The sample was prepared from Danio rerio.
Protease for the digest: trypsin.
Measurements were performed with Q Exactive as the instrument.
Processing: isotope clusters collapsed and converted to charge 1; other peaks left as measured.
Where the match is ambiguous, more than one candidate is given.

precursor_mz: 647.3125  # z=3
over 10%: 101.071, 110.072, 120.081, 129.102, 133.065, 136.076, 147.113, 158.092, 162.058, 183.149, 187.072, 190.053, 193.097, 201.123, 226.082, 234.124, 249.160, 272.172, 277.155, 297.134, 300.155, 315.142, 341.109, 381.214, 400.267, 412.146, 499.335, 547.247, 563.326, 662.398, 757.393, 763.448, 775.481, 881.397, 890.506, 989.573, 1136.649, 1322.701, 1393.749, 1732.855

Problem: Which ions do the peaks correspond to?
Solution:
101.071,imm Q
120.081,imm F
129.102,y1-H2O
136.076,imm Y
147.113,y1
162.058,a1
187.072,internal DA
190.053,b1
249.160,internal LY-CO
277.155,internal LY
400.267,y3
499.335,y4
662.398,y5
775.481,y6
890.506,y7
989.573,y8
1136.649,y9
1322.701,y11
1393.749,y12
1732.855,y15-H2O

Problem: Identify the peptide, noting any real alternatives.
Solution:
  [Acetyl]-M[Oxidation]QNDAGEFVDLYVPRK | 99%